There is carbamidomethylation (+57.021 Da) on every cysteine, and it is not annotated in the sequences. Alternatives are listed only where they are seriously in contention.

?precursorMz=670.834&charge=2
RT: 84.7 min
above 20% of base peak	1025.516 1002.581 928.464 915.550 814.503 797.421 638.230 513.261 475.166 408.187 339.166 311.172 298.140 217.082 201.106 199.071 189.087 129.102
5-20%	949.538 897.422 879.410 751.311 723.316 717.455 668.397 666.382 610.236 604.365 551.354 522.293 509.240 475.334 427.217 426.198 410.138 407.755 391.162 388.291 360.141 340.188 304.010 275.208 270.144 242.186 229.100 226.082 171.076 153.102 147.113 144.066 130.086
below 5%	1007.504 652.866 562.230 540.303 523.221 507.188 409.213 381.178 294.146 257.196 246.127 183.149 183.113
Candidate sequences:
* DTVPMMDYLKK, 99%
Chemical formula: C59H97N13O18S2; Monoisotopic mass: 1339.6516 Da; Explained intensity: 56%; Bonds covered: 9 of 10; Observed mass: 1339.653 Da
Ion assignments: 1025.516 = y8; 513.261 = y8^2; 217.082 = b2; 199.071 = b2-H2O; 797.421 = y6; 129.102 = y1-H2O; 298.140 = b3-H2O; 928.464 = y7; 475.166 = PMMD internal; 638.230 = PMMDY internal; 189.087 = a2; 201.106 = PM-CO internal; 275.208 = y2; 229.100 = PM internal; 751.311 = PMMDYL internal; 147.113 = y1; 551.354 = y4; 666.382 = y5; 130.086 = y1-NH3; 388.291 = y3; 410.138 = MDY internal; 360.141 = PMM internal; 242.186 = LK internal; 1007.504 = y8-H2O; 523.221 = MDYL internal; 257.196 = y2-H2O

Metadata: Species: Helicobacter cinaedi CCUG 18818 = ATCC BAA-847. Recorded for this sample: strain: ATCC BAA-847. The protease here was trypsin. Instrument of acquisition: Q Exactive HF.